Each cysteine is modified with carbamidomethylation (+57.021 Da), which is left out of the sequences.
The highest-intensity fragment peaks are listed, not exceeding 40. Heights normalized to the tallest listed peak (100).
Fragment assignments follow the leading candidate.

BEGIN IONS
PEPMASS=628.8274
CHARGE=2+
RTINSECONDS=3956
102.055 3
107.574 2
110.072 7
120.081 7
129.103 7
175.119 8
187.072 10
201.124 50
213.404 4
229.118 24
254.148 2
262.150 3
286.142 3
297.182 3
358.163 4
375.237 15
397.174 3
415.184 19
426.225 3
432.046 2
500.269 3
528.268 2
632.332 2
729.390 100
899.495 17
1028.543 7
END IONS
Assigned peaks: 102.055 [E immonium] | 175.119 [y1] | 187.072 [int(EG)] | 201.124 [a2] | 229.118 [b2] | 262.150 [y2] | 358.163 [b3] | 375.237 [y3] | 397.174 [b4-H2O] | 415.184 [b4] | 500.269 [a5] | 528.268 [b5] | 632.332 [y6] | 729.390 [y7] | 899.495 [y9] | 1028.543 [y10]
First choice: DLEGLPAADLSR
Assignment confidence: confident, 99%
Alternatives: none close
Modified residues: none
Elemental formula: C53H89N15O20
Theoretical neutral mass: 1255.6408 Da
Mass error: -0.5 ppm
Intensity explained: 87%
Bonds covered: 8 of 11
Precursor neutral mass: 1255.640 Da

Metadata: The biological source of the sample is Microbacterium sp. Sample conditions: strain: HG3. Proteolysis: trypsin. Measurements were performed with Q Exactive HF as the instrument.